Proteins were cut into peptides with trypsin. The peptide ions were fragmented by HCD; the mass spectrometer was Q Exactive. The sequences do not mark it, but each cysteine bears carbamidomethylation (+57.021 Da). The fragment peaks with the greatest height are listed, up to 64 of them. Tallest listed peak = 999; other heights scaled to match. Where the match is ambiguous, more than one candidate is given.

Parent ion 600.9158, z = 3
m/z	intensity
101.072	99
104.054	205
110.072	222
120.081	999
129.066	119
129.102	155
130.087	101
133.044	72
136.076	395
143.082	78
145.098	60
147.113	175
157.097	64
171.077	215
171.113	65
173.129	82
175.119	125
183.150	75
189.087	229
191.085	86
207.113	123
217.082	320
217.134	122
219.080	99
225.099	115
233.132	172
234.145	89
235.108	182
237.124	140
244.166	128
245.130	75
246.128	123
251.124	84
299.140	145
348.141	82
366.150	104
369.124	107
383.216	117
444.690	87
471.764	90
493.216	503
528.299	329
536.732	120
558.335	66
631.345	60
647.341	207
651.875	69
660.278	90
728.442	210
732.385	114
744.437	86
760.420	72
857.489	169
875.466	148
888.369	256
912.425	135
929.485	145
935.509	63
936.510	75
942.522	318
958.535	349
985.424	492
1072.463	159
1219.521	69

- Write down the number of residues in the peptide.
  A total of 15 residues.

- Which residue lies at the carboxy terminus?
  K, that is, lysine.

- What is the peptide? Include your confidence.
  TDFSMFSPPMHCESK
Match probability: 99%

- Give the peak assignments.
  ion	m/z
immonium F	120.081
y(8)^2	493.216
y(8)	985.424
b(2)	217.082
y(7)	888.369
a(2)	189.087
immonium H	110.072
immonium M	104.054
y(1)	147.113
y(9)	1072.463
y(1)-H2O	129.102
y(9)^2	536.732
FSM internal	366.150
y(1)-NH3	130.087
y(5)	660.278
y(2)	234.145
y(7)^2	444.690
FSM-H2O internal	348.141
immonium C(cam)	133.044
y(10)	1219.521
Looks chimeric with: FPTEGLANVVR (2+, m/z 601.83): y(1) 175.119, b(2) 245.130, y(5) 558.335, y(7) 728.442, y(8) 857.489, y(9) 958.535